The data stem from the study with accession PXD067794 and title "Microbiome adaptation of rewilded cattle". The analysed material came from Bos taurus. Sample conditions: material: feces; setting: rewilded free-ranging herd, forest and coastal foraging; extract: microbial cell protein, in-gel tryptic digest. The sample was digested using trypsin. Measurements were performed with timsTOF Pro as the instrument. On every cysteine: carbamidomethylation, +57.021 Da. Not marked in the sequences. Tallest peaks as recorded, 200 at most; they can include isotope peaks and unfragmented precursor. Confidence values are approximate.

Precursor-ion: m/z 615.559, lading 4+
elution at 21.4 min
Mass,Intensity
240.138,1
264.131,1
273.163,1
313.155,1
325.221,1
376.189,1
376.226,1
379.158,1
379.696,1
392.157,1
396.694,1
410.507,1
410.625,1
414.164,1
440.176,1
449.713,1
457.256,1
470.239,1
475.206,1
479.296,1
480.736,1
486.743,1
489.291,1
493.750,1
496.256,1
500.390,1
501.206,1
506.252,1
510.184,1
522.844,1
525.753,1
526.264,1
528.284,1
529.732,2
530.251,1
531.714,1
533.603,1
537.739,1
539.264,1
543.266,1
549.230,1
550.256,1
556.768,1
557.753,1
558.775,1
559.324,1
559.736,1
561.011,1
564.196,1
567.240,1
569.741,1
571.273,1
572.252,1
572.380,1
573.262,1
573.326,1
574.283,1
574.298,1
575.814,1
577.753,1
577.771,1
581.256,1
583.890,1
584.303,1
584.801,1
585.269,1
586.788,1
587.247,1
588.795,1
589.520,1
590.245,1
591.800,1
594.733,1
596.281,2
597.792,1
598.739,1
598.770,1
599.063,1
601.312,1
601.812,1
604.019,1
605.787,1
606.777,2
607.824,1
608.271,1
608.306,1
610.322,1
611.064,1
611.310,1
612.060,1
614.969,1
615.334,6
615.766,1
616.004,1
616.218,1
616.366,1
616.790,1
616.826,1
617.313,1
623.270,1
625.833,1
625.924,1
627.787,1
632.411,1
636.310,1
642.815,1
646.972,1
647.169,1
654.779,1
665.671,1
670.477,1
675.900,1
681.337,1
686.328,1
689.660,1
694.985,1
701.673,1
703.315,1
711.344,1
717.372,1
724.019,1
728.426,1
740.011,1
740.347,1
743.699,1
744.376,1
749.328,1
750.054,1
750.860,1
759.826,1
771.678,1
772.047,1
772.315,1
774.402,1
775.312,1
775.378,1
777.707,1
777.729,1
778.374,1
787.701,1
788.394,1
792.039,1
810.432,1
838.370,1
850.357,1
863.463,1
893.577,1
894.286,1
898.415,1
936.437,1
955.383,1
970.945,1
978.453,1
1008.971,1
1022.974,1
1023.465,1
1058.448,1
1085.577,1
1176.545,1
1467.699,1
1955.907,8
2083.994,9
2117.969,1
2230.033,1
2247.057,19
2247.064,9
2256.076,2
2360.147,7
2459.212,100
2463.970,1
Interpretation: VIYKDSERPSGISDRFSGSSSGK, weak
Observed mass: 2458.207 Da
Ions assigned: 376.226: b3, 470.239: int SERP, 605.787: y12-NH3^2, 608.306: b11-NH3^2, 642.815: y13^2, 665.671: b18^3, 686.328: y14^2, 978.453: y19^2, 1955.907: y19, 2083.994: y20, 2230.033: y21-NH3, 2247.064: y21, 2256.076: b21, 2360.147: y22, 2459.212: precursor